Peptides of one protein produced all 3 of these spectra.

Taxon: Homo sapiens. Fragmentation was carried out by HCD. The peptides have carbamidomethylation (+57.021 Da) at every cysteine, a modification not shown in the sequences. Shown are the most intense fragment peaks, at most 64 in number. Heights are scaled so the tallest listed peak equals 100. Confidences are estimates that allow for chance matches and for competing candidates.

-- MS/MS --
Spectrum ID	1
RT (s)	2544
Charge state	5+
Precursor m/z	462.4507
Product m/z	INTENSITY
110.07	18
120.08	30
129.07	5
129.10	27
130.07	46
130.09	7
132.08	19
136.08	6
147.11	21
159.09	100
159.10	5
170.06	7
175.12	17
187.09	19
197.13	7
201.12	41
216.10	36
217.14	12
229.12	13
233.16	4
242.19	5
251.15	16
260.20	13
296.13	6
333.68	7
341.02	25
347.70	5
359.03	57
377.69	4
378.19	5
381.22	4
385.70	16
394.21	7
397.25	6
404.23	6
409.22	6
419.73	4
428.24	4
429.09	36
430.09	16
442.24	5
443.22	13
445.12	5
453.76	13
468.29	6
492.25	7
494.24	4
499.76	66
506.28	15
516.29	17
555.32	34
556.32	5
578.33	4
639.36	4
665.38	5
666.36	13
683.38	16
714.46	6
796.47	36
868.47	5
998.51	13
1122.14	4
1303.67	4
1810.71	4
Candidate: RKPQEMIDIWSQLQSAHLK - 99%
Ions assigned: 147.11 is y1, 260.20 is y2, 397.25 is y3, 468.29 is y4, 555.32 is y5, 683.38 is y6, 796.47 is y7, 506.28 is y9^2+, 639.36 is b5, 385.70 is b6^2+, 442.24 is b7^2+, 998.51 is b8, 499.76 is b8^2+, 129.10 is y1-H2O, 130.09 is y1-NH3, 242.19 is y2-H2O, 665.38 is y6-H2O, 666.36 is y6-NH3, 333.68 is y6-NH3^2+, 453.76 is y8-H2O^2+, 201.12 is internal ID-CO, 216.10 is internal SQ, 229.12 is internal ID, 251.15 is internal HL, 296.13 is internal SAH, 409.22 is internal SAHL, 110.07 is immonium H, 159.09 is immonium W

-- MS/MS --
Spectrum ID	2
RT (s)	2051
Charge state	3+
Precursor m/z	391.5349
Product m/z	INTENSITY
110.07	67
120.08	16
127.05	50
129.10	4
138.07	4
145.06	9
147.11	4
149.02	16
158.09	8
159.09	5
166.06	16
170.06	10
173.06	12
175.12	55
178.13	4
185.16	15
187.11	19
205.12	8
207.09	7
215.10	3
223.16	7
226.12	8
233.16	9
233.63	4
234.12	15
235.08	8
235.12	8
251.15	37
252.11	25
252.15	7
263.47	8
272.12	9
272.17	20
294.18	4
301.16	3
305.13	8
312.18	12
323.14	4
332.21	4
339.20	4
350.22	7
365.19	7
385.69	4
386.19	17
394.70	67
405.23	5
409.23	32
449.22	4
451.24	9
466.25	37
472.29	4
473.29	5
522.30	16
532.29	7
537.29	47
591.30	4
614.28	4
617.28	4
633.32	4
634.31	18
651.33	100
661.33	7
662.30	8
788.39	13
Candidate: GDVIHNAGPHR - 99%
Ions assigned: 175.12 is y1, 312.18 is y2, 409.23 is y3, 205.12 is y3^2+, 466.25 is y4, 233.63 is y4^2+, 537.29 is y5, 651.33 is y6, 788.39 is y7, 394.70 is y7^2+, 451.24 is y8^2+, 301.16 is y8^3+, 173.06 is b2, 272.12 is b3, 158.09 is y1-NH3, 449.22 is y4-NH3, 634.31 is y6-NH3, 386.19 is y7-NH3^2+, 145.06 is a2, 187.11 is internal DV-CO, 215.10 is internal DV, 223.16 is internal IH-CO, 226.12 is internal AGP, 235.12 is internal PH, 251.15 is internal IH, 252.11 is internal HN, 350.22 is internal VIH, 110.07 is immonium H

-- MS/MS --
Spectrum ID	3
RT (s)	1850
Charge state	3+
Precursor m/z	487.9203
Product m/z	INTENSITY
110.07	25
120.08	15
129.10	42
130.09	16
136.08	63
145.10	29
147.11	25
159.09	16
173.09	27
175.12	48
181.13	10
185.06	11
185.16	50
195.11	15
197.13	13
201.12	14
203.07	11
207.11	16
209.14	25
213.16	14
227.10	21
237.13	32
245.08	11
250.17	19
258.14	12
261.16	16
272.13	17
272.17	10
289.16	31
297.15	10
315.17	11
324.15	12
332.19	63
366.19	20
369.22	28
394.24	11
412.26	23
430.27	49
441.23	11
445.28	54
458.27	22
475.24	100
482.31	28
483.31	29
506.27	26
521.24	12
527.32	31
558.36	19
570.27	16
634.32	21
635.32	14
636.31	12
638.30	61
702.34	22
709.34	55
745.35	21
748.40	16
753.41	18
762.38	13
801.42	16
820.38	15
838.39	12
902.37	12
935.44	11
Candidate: KISTPPEAYWNR - 99%
Ions assigned: 175.12 is y1, 289.16 is y2, 475.24 is y3, 638.30 is y4, 709.34 is y5, 838.39 is y6, 935.44 is y7, 430.27 is b4, 527.32 is b5, 753.41 is b7, 272.13 is y2-NH3, 820.38 is y6-H2O, 412.26 is b4-H2O, 635.32 is b11-H2O^2+, 324.15 is internal PPE, 136.08 is immonium Y, 159.09 is immonium W

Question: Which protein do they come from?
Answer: N-acetyllactosaminide beta-1,3-N-acetylglucosaminyltransferase 2 (B3GNT2, Q9NY97).

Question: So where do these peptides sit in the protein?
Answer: KISTPPEAYWNR (50-61), GDVIHNAGPHR (273-283), RKPQEMIDIWSQLQSAHLK (378-396).

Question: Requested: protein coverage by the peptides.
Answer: Residues covered: 42; residues in the protein: 397; coverage: 11%.